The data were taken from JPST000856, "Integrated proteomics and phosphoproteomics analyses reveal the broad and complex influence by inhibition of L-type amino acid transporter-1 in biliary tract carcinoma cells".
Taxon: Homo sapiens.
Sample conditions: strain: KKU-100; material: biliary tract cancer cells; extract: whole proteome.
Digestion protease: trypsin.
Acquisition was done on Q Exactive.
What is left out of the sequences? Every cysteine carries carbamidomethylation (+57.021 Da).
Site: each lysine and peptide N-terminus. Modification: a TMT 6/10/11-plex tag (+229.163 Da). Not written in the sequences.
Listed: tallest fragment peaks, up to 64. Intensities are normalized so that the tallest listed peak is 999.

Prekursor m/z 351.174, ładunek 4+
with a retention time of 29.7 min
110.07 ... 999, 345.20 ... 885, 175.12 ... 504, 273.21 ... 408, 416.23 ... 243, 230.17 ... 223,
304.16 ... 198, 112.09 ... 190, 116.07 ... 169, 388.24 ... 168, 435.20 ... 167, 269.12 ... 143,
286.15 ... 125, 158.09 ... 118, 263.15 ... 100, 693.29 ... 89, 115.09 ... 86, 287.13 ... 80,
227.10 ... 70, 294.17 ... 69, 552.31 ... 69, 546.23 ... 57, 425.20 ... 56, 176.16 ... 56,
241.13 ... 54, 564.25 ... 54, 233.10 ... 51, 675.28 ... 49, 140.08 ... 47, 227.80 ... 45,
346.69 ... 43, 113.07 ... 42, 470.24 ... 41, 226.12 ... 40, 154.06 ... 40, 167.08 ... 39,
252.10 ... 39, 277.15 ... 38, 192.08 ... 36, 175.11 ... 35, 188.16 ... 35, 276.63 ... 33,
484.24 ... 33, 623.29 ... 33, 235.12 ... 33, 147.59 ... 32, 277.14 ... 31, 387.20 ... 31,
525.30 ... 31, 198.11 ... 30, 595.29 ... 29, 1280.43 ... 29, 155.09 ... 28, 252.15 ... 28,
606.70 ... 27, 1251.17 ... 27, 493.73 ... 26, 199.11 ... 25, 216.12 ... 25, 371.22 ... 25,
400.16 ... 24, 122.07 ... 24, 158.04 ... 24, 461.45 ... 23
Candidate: N(+0.98)AHREEMER, probability 99%
PTMs: deamidation on N1; Theoretical neutral mass: 1400.6670 Da; Bonds covered: 8 of 8; Source protein: Myosin phosphatase Rho-interacting protein (MPRIP, Q6WCQ1); Species: Homo sapiens; Observed mass: 1400.667 Da
Peak identities: immonium H (110.07); immonium R-NH3 (112.09); y1-NH3 (158.09); y1 (175.12); cleaved tag (230.17); b3++ (277.15); y2-H2O (286.15); y2-NH3 (287.13); internal HR (294.17); y2 (304.16); b1 (345.20); b4-NH3++ (346.69); a2 (388.24); b2 (416.23); y6++ (425.20); y3 (435.20); b6++ (484.24); y7++ (493.73); a3 (525.30); y4-H2O (546.23); y4 (564.25); y5-H2O (675.28); y5 (693.29)